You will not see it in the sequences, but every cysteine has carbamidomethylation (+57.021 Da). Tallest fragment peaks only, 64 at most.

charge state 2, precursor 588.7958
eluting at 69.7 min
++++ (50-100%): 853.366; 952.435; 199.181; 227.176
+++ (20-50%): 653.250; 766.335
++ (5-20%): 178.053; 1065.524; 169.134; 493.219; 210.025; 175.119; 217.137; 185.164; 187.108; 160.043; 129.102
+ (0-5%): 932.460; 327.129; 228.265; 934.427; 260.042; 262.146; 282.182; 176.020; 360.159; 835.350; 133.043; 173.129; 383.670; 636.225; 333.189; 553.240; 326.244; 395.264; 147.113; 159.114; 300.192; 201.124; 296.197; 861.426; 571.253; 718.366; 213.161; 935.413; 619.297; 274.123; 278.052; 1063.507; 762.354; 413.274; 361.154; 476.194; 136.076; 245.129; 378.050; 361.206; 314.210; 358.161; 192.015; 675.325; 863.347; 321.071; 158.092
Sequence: LMDVVEEVDK
Match confidence: fairly high, 90%
Also possible: none
PTMs: none | Theoretical neutral mass: 1175.5744 Da | Share of listed intensity explained: 5% | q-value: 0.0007 | Protein: Activated RNA polymerase II transcriptional coactivator p15 (LOC112465214, A0A6J1R1E9) | Location: 106-115
Fragment annotation: 129.102: y_1-18; 147.113: y_1; 217.137: a_2; 245.129: b_2; 360.159: b_3; 361.206: y_3; 619.297: y_5; 718.366: y_6; 932.460: y_8; 1063.507: y_9

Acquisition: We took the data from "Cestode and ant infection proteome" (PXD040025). The sample was sourced from Temnothorax nylanderi. The digestion used trypsin. Spectra from Q Exactive HF, fragmentation method HCD.